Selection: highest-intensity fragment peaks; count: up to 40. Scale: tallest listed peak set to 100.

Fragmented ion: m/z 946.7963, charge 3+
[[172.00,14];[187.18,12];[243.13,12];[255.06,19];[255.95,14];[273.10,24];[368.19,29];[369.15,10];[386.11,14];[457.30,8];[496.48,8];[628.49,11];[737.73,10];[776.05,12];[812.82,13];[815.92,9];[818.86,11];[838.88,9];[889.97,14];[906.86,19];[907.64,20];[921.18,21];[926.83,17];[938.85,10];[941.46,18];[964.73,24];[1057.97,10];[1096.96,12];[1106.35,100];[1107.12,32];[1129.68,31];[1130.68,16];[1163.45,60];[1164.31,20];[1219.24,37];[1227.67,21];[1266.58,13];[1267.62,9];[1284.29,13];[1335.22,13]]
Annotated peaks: [(172.00, "b1"), (255.06, "b2-H2O"), (273.10, "b2"), (368.19, "b3-H2O"), (386.11, "b3"), (737.73, "y20+++"), (776.05, "y21+++"), (889.97, "y24+++"), (906.86, "y17++"), (964.73, "y18++"), (1057.97, "y19++"), (1096.96, "y20-H2O++"), (1106.35, "y20++"), (1129.68, "y11"), (1130.68, "y11 isotope"), (1163.45, "y21++"), (1266.58, "y12"), (1267.62, "y12 isotope")]
Call: (+43.01)-QTLQNPWDAFAEKHPVGSEVEGEVK
Assignment confidence: tentative
Neutral mass: 2837.367 Da

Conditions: The sample under study is from Methylorubrum extorquens PA1. Enzyme: trypsin. Recorded with HCD fragmentation (instrument: Orbitrap Fusion). The fragment scans are low resolution (about ±0.5 m/z).